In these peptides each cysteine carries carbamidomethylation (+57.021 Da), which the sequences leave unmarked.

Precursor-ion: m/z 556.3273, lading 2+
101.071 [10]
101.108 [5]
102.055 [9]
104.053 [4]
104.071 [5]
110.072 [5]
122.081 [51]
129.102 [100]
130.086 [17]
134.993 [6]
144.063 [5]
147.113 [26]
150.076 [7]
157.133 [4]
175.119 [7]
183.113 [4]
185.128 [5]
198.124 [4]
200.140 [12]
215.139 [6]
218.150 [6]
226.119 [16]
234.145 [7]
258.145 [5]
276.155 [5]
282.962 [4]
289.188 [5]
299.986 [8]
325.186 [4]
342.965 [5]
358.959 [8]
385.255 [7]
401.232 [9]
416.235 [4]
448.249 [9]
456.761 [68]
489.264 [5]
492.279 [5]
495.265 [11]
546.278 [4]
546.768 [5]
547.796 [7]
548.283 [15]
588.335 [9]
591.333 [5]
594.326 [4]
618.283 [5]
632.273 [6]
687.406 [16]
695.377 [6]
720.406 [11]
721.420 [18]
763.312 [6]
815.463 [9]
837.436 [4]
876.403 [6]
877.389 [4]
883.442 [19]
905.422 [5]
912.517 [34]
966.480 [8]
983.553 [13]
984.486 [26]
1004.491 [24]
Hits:
  KAPQVVAEAAK (0.99)
Formula: C49H86N14O15
Bond coverage: 9 of 10
Taxon: Homo sapiens
Neutral mass: 1110.640 Da
Order not fixed by the main ion series: A7-E8
Explained peaks: 101.071 [immonium Q], 101.108 [a1+], 102.055 [immonium E], 129.102 [y1-H2O+], 130.086 [y1-NH3+], 147.113 [y1+], 183.113 [b2-NH3+], 200.140 [b2+], 218.150 [y2+], 289.188 [y3+], 325.186 [int(PQV)], 448.249 [y9-NH3++], 456.761 [y9++], 489.264 [y5+], 492.279 [y10++], 588.335 [y6+], 687.406 [y7+], 815.463 [y8+], 912.517 [y9+], 983.553 [y10+]

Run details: The sample was sourced from Homo sapiens. The sample: run type: fraction series; material: ureter tissue; clinical group: healthy; extract: whole tissue protein extract, OFFGel isoelectric focusing prefractionation, tryptic digest; method: Q Exactive, 120 min reversed-phase gradient, DDA; fraction: OFFGel fraction 2. Fragmentation was carried out by HCD.